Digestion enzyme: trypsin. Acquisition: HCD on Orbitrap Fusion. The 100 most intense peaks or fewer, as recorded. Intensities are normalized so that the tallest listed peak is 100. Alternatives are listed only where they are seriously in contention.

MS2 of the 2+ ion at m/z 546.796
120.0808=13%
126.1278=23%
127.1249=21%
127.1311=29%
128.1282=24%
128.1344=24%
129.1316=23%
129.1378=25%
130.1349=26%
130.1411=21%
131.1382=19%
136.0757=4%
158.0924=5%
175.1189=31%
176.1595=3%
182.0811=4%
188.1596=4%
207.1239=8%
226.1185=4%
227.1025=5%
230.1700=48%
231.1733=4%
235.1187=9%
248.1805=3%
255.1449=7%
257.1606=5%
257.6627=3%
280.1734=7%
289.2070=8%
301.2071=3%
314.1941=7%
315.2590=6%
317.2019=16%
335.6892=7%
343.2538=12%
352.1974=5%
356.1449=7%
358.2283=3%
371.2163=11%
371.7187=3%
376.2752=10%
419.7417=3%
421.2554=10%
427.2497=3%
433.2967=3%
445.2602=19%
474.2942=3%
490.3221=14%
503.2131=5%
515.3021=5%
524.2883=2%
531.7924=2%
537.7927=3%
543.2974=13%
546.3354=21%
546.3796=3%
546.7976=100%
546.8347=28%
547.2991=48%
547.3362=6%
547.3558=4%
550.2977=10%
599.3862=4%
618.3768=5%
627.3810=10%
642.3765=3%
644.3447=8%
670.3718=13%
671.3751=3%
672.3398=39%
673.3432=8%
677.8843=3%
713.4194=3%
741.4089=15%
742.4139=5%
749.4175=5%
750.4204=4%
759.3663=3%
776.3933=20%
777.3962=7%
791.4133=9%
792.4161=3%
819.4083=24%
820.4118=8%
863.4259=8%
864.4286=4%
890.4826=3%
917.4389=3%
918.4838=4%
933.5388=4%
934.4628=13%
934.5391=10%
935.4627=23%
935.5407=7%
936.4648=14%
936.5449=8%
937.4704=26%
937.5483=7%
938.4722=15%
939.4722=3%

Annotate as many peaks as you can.
ion	m/z
y1+	175.1189
y3+	421.2554
y4+	550.2977
y6+	776.3933
b1+	317.2019
b3+	543.2974
b4+	672.3398
b5+	819.4083
b6+	918.4838
y1-NH3+	158.0924
y2-NH3+	257.1606
y6-NH3+	759.3663
a1+	289.2070
a3+	515.3021
a4+	644.3447
a5+	791.4133
a6+	890.4826
prec-H2O++	537.7927
prec++	546.7976
internal-PEE	356.1449
internal-PEEF	503.2131
immonium F	120.0808
cleaved tag	230.1700
tag reporter	126.1278
tag reporter	127.1249
tag reporter	127.1311
tag reporter	128.1282
tag reporter	128.1344
tag reporter	129.1316
tag reporter	129.1378
tag reporter	130.1349
tag reporter	130.1411
tag reporter	131.1382
cleaved tag iso1	231.1733
prec++ iso1	547.2991
b4+ iso1	673.3432
y6+ iso1	777.3962
a5+ iso1	792.4161
b5+ iso1	820.4118

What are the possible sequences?
1. [+229.1629]-SPEEFVR	99%

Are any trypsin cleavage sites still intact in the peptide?
No missed sites.

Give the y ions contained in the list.
y1, y3, y4 and y6.

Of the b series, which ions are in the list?
b1, b3, b4, b5 and b6.